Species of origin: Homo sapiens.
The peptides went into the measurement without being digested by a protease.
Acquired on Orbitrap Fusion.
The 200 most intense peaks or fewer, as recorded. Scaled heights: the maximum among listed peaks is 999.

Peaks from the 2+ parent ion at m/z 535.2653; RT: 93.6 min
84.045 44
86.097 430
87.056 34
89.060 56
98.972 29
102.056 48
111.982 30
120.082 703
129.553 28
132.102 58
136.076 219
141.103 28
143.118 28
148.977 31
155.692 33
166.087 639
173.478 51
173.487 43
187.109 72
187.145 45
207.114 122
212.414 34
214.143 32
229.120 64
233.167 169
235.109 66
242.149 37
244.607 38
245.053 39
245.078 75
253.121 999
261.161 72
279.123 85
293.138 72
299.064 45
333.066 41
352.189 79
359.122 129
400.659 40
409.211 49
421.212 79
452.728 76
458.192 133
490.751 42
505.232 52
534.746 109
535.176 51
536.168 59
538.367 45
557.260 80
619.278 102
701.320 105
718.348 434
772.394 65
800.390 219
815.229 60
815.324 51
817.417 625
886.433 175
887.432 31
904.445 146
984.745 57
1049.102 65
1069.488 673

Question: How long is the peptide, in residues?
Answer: 9 amino acid residues.

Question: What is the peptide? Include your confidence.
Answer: FLDENVVSF (confident, 99%)

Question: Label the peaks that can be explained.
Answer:
166.087  y1
253.121  y2
352.189  y3
261.161  b2
505.232  b4
619.278  b5
718.348  b6
817.417  b7
904.445  b8
235.109  y2-H2O
701.320  b6-NH3
800.390  b7-NH3
886.433  b8-H2O
233.167  a2
187.109  internal-VS
229.120  internal-LD
245.078  internal-DE
359.122  internal-DEN
458.192  internal-DENV
84.045  E-H2O immonium
86.097  L/I immonium
87.056  N immonium
102.056  E immonium
120.082  F immonium
887.432  b8-H2O isotope

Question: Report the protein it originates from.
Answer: Asparagine synthetase domain-containing protein 1 (ASNSD1, Q9NWL6), residues 552 to 560.

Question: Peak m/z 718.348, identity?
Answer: The peak at m/z 718.348 is b6: the first 6 residues (FLDENV), charge 1+.

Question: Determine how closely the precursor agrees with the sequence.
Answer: The theoretical m/z is 535.2637, which gives an error of +3.1 ppm.